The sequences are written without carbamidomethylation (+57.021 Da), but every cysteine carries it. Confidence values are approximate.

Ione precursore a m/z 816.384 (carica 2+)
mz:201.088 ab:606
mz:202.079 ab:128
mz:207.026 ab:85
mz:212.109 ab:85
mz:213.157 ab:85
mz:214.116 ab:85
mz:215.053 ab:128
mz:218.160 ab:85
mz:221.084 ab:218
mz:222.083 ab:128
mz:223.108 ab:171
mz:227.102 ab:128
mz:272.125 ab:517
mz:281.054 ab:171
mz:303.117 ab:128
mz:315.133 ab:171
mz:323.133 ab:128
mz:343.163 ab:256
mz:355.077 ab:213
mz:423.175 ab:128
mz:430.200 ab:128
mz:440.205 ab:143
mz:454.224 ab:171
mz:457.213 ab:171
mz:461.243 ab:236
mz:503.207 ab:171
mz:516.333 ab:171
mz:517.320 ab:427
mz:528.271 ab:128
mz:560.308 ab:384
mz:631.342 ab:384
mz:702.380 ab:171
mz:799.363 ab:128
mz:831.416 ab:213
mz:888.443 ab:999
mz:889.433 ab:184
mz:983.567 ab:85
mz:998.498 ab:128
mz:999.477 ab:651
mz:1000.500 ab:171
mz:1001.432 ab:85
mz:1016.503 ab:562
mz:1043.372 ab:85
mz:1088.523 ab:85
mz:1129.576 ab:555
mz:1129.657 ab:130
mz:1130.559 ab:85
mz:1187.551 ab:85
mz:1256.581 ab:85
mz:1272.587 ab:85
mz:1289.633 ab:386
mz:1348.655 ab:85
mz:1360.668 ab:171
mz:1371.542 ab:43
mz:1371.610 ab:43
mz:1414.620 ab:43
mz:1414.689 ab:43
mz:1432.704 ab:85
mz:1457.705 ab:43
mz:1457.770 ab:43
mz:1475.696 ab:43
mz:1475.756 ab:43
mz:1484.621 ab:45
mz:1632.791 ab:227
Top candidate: AEAACIQGEAAVNEAK [99%]
Chemical formula: C66H110N20O26S
Monoisotopic mass: 1630.7621 Da
Intensity explained: 55%
Bond coverage: 12 of 15
Order taken from the database: A1-E2, N13-E14, A15-K16
What each peak is: 888.443 (y9), 999.477 (y10-NH3), 201.088 (b2), 1016.503 (y10), 1129.576 (y11), 272.125 (b3), 1289.633 (y12), 560.308 (y5), 631.342 (y6), 343.163 (b4), 461.243 (y4), 831.416 (y8), 315.133 (internal QGE), 702.380 (y7), 1360.668 (y13), 998.498 (y10-H2O), 1001.432 (b10), 1272.587 (y12-NH3), 1414.620 (b14), 1414.689 (y14-NH3)

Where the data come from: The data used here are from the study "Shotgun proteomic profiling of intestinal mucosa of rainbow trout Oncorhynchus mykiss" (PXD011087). Origin (species): Oncorhynchus mykiss. The sample: material: posterior intestinal mucosa; treatment: Yersinia ruckeri biotype 2 (A7959-11) bath exposure; time: 3 days post exposure; extract: FASP tryptic digest. Cleavage enzyme: trypsin. The peptides were measured on TripleTOF 5600.